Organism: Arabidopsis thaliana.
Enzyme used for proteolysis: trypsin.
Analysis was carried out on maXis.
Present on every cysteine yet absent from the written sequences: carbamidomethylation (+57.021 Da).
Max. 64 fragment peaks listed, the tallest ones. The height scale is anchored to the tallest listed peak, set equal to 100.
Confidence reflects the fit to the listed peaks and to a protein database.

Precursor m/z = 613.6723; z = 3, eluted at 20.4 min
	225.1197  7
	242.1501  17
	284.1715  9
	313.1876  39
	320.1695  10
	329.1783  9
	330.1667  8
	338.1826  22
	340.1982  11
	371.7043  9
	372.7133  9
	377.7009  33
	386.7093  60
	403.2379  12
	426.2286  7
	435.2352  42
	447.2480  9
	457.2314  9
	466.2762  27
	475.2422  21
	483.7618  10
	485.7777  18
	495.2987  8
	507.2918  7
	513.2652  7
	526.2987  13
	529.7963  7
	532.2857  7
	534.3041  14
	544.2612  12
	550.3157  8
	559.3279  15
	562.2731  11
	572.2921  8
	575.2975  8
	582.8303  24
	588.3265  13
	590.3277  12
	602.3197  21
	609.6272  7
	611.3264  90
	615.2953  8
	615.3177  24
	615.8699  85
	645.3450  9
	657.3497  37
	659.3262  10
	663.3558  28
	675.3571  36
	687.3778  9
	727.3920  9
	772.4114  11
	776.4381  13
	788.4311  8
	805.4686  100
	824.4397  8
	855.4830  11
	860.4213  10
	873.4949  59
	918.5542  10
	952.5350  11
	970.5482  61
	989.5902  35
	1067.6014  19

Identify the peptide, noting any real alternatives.
ISHHLSPPPPIHLEHK, high

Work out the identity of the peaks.
284.17 = y2; 320.17 = b3-H2O; 329.18 = b6-H2O 2+; 338.18 = b3; 377.70 = b7-H2O 2+; 386.71 = b7 2+; 426.23 = b8-H2O 2+; 435.24 = b8 2+; 447.25 = a4; 457.23 = b4-H2O; 475.24 = b4; 483.76 = b9 2+; 485.78 = y8 2+; 526.30 = y4; 532.29 = b10 2+; 534.30 = y9 2+; 582.83 = y10 2+; 588.33 = b5; 590.33 = int. PIHLE; 645.35 = y5-H2O; 663.36 = y5; 675.36 = b6; 727.39 = int. PIHLEH; 772.41 = b7; 776.44 = y6; 855.48 = y7-H2O; 873.49 = y7; 952.54 = y8-H2O; 970.55 = y8; 1067.60 = y9

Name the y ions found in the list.
y2, y4, y5, y6, y7, y8, y9 and y10.

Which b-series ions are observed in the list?
b3, b4, b5, b6, b7, b8, b9 and b10.

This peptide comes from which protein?
SWI/SNF complex component SNF12 homolog (At5g14170, Q9FMT4), residues 385 to 400.

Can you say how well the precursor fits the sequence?
The calculated m/z comes out at 613.6723, for an error of 0.0 ppm.